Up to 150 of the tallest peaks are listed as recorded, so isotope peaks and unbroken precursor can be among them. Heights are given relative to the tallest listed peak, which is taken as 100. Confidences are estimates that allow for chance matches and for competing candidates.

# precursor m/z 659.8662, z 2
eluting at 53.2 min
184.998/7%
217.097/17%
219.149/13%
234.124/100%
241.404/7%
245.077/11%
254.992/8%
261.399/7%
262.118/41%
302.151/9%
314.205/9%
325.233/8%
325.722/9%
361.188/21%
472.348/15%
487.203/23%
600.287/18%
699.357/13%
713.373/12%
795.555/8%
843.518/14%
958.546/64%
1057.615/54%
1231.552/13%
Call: NFVDEIEILVK (prob. 0.90)
Precursor mass error: -0.1 ppm; Bond coverage: 4 of 10; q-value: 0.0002; Taxon: Chlorobaculum tepidum; Neutral mass: 1317.718 Da
Fragment ions: {"234.124": "a2", "245.077": "internal-DE", "262.118": "b2", "361.188": "b3", "472.348": "y4", "487.203": "internal-DEIE", "843.518": "y7", "958.546": "y8", "1057.615": "y9"}

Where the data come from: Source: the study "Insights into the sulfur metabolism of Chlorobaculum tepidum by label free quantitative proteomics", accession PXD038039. Sample origin: Chlorobaculum tepidum TLS. Recorded for this sample: material: extracellular sulfur globules; time: 40 hours post incubation. Protein cleavage by trypsin. Fragmentation used: HCD.